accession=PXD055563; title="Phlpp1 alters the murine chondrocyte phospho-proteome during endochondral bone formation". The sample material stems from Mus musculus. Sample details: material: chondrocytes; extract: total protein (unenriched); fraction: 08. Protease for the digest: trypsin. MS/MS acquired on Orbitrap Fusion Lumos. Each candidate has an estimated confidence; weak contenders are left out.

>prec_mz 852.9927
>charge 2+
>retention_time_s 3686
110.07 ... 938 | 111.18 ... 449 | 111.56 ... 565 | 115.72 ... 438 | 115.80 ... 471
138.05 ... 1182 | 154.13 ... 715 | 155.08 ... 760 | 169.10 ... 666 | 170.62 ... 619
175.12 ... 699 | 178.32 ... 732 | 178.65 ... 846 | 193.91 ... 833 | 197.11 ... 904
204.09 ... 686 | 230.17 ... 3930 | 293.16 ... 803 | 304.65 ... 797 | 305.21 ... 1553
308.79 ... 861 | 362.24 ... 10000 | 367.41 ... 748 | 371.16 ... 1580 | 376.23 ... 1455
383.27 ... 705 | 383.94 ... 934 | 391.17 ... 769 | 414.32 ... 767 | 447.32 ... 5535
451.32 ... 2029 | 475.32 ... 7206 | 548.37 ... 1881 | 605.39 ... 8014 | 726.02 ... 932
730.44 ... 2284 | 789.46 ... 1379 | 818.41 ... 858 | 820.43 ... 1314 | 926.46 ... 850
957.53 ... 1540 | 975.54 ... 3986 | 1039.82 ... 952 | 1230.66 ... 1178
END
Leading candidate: [TMTpro]-GLPGTPGTDGPK[TMTpro] (very strong)
Molecular formula: C63[13C]14H127N15[15N]4O23
Theoretical neutral mass: 1703.9703 Da
Error: +0.3 ppm
Cleavages seen: 6 of 11
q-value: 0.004
Protein: Collagen alpha-1(II) chain (Col2a1, P28481)
Protein's organism: Mus musculus
Order not shown by the fragments: P3-T5, P6-D9
Labelled peaks: 451.32 (y1 +K[TMTpro]), 548.37 (y2 +P), 605.39 (y3 +G), 975.54 (y7), 1230.66 (y10 +PGT), 362.24 (b1 +[TMTpro]-G), 475.32 (b2 +L), 730.44 (b5 +PGT), 957.53 (y7-H2O), 447.32 (a2), 155.08 (internal-PG), 371.16 (internal-PGTD), 305.21 (tag ion)